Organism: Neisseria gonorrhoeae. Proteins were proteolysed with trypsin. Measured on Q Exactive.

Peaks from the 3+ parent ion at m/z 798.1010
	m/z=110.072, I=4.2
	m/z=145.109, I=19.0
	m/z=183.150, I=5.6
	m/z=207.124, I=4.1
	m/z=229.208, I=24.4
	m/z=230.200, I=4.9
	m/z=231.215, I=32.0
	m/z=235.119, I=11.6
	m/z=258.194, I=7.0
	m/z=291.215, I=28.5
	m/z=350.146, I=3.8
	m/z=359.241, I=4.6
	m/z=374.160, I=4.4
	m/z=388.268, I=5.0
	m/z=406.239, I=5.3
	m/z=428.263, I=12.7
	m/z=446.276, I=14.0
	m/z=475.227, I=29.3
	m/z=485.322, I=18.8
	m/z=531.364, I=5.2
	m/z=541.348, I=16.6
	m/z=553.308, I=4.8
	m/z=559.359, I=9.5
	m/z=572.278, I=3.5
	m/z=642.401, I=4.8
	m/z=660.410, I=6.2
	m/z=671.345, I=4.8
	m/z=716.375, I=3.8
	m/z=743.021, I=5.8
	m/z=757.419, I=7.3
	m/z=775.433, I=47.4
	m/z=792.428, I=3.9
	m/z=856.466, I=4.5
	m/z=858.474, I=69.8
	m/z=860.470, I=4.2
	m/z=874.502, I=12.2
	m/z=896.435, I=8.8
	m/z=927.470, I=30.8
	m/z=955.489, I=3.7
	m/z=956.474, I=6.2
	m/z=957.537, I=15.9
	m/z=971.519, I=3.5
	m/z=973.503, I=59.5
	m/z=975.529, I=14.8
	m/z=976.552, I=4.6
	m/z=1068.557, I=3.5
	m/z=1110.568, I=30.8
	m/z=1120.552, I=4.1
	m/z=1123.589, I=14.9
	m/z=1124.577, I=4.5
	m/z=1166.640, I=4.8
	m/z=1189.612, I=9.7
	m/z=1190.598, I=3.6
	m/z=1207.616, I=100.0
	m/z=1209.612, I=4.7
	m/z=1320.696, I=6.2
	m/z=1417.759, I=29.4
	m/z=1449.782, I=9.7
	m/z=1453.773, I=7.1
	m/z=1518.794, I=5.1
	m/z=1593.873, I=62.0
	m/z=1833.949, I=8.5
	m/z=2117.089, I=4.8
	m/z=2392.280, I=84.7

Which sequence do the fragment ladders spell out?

Neutral precursor mass: 2391.281 Da, from m/z 798.1010 at charge 3+.

We read the y series from the C-terminus, starting from water plus a proton (19.018):
y1 291.215: +272.197 = K(+144.10)
y2 388.268: +97.053 = P
y3 485.322: +97.054 = P
y 858.474: +373.152 = a stretch that the mass alone does not identify
y 973.503: +115.029 = maybe D
y 1110.568: +137.065 = H
y 1207.616: +97.048 = P
y 1320.696: +113.080 = L/I
y 1417.759: +97.063 = P
y 1518.794: +101.035 = T
y 1833.949: +315.155 = a stretch that the mass alone does not identify
Difference between MH+ and the last y ion: 558.34 = a stretch that the mass alone does not identify

b ions in order from the N-terminus, measured from a proton (1.007):
b1 258.194: +257.187 = L/I with the terminal +144.10
b2 359.241: +101.047 = T
b3 446.276: +87.035 = S
b4 559.359: +113.083 = L/I
b5 660.410: +101.051 = T
b6 775.433: +115.023 = D
b7 874.502: +99.069 = V

Partial sequence: [iTRAQ4plex]-LTSLTDVTPLPH[115.029][373.152]PPK[iTRAQ4plex]. Each L may be isoleucine.

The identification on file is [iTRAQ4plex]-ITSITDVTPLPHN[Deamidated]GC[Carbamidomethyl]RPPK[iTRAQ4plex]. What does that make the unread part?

Gap 115.029 -> N[Deamidated] (115.027)
Gap 373.152 -> GC[Carbamidomethyl]R (373.153)
The peptide's calculated mass is 2391.282 Da.

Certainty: 99%
Identified fragments: 1207.616: y9, 2392.280: prec, 858.474: y6, 973.503: y7, 775.433: b6, 1110.568: y8, 1417.759: y11, 291.215: y1, 145.109: whole tag, 485.322: y3, 541.348: b4-H2O, 957.537: b8-H2O, 446.276: b3, 428.263: b3-H2O, 874.502: b7, 235.119: int PH, 559.359: b4, 1833.949: y15, 757.419: b6-H2O, 258.194: b1, 660.410: b5, 1320.696: y10, 956.474: y7-NH3, 531.364: a4, 1518.794: y12, 388.268: y2, 230.200: a1, 642.401: b5-H2O, 2117.089: y18-H2O, 359.241: b2, 374.160: int GC[Carbamidomethyl]R, 110.072: imm. H, 207.124: int PH-CO, 792.428: prec-NH3+++, 350.146: int PHN[Deamidated], 1190.598: y9-NH3